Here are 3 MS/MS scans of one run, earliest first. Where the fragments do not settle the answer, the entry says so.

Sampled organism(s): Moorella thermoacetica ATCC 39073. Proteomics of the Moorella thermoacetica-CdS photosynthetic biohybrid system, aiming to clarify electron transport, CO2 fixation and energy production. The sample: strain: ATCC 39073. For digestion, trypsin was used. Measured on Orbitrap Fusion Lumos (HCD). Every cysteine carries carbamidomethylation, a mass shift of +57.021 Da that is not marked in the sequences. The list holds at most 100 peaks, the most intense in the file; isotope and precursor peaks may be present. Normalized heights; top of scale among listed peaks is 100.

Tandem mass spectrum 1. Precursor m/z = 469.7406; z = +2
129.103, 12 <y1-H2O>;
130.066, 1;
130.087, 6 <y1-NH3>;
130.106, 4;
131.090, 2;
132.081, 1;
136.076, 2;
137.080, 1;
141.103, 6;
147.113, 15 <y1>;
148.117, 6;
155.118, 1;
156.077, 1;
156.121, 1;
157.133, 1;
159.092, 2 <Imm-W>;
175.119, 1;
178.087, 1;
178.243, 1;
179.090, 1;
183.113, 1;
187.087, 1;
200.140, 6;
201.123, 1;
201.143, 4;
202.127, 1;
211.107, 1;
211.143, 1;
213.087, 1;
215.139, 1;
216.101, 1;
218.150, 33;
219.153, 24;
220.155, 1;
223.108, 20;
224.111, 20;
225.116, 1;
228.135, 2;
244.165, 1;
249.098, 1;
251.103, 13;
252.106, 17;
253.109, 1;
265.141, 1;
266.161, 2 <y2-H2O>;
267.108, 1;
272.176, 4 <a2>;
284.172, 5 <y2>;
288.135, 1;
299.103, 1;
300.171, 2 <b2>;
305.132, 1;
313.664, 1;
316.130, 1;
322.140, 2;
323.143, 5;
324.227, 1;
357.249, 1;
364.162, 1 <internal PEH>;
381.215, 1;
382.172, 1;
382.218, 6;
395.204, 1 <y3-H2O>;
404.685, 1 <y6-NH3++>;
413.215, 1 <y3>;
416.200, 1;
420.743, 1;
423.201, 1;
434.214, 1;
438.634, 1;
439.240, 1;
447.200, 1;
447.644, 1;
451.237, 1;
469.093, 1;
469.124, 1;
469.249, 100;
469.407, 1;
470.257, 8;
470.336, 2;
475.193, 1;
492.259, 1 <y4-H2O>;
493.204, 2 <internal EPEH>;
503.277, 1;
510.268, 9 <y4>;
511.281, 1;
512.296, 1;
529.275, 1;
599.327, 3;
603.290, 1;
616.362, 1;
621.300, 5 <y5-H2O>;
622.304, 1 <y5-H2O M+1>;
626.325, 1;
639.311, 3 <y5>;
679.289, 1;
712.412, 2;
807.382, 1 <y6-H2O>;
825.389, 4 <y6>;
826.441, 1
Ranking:
* IWEPEHK (95%)
Calculated monoisotopic mass: 937.4658 Da
Matched intensity: 19%
Bond coverage: 6 of 6
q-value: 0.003

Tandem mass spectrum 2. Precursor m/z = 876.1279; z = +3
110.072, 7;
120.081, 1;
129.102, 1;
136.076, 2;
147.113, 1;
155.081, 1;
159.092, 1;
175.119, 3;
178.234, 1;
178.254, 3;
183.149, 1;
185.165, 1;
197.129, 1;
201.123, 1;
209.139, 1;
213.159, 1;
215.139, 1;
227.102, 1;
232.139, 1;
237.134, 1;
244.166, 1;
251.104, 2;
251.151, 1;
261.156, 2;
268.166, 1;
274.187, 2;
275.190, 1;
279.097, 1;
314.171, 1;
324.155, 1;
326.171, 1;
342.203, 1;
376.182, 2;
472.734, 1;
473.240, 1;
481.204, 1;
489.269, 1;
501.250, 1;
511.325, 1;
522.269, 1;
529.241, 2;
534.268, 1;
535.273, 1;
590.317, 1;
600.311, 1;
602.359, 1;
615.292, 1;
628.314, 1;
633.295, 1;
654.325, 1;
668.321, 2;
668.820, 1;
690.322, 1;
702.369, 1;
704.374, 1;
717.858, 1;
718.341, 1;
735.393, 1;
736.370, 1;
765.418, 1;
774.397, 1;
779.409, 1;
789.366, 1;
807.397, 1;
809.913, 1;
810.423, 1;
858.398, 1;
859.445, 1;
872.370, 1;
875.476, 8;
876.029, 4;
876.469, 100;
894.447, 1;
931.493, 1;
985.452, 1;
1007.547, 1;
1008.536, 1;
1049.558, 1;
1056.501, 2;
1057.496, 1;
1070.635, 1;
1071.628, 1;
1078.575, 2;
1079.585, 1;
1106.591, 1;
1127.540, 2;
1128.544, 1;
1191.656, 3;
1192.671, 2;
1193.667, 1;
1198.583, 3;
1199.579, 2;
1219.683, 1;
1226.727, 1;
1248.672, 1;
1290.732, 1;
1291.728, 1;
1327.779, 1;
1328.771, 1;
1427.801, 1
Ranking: no peptide assigned
Seems to contain ions of: DYIHVEDLAAAHVLALEYLLDGGK/3 at m/z 875.79, with y1 147.113, y3 261.156, b2 279.097, y4 376.182, y5 489.269, b4 529.241, y7 765.418, y9 1007.547, b9 1056.501, y10 1078.575, b10 1127.540, y11 1191.656, y12 1290.732

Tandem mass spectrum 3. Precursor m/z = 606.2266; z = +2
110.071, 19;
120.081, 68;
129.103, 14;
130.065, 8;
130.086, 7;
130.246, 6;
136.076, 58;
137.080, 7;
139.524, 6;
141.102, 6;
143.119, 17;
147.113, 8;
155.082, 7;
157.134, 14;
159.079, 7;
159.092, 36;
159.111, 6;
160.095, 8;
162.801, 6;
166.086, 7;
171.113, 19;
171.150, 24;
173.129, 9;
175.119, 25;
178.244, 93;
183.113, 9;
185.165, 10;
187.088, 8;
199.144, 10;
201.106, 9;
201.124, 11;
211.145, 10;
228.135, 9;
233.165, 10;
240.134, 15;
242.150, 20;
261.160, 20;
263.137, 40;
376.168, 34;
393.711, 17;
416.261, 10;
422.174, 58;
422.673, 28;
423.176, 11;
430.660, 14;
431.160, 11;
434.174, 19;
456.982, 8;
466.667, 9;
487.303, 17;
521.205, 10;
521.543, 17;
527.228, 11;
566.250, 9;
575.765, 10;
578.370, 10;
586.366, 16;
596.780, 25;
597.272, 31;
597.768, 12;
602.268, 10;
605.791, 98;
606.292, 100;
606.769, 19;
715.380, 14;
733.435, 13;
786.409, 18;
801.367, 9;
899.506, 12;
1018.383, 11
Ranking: unknown